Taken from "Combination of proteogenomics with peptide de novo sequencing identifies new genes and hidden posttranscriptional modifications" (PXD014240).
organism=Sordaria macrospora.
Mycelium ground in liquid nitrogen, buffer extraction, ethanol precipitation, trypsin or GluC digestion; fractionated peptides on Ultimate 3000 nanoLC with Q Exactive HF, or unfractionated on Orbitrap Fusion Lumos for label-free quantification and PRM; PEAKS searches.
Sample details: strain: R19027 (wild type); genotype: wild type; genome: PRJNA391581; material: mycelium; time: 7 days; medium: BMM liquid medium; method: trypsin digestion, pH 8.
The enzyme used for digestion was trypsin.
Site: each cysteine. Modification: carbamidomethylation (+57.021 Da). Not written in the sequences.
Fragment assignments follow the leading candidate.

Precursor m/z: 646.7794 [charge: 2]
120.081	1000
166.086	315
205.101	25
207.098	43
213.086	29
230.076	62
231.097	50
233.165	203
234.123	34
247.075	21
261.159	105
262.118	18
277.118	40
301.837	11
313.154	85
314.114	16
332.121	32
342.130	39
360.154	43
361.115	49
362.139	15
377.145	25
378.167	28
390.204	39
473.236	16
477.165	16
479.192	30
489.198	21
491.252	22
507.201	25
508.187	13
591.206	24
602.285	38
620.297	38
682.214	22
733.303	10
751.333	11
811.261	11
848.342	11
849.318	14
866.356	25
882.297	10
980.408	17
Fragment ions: 166.09 -> y1 +F | 313.15 -> y2 +F | 261.16 -> b2 +LF | 390.20 -> b3 +E | 491.25 -> b4 +T | 620.30 -> b5 +E | 751.33 -> b6 +M | 866.36 -> b7 +D | 980.41 -> b8 +N | 473.24 -> b4-18 | 602.29 -> b5-18 | 848.34 -> b7-18 | 233.17 -> a2 | 213.09 -> int. ET-18 | 230.08 -> int. DN | 231.10 -> int. ET | 234.12 -> int. NF-28 | 247.08 -> int. MD | 262.12 -> int. NF | 277.12 -> int. FE | 360.15 -> int. FET-18 | 361.12 -> int. MDN | 362.14 -> int. TEM | 377.15 -> int. DNF | 378.17 -> int. FET | 477.17 -> int. TEMD | 508.19 -> int. MDNF | 120.08 -> F immonium
Candidate peptides: {"LFETEMDNFF": "secure"}
Mods: none
Bonds covered: 8 of 9
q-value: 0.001
Protein match: UTP--glucose-1-phosphate uridylyltransferase (SMACR_04810, A0A8S8ZWD4)
Location: 68-77
Organism: Sordaria macrospora
Measured neutral mass: 1291.544 Da
Termini: one end was not made by the enzyme
Residues whose order the peaks leave open: L1-F2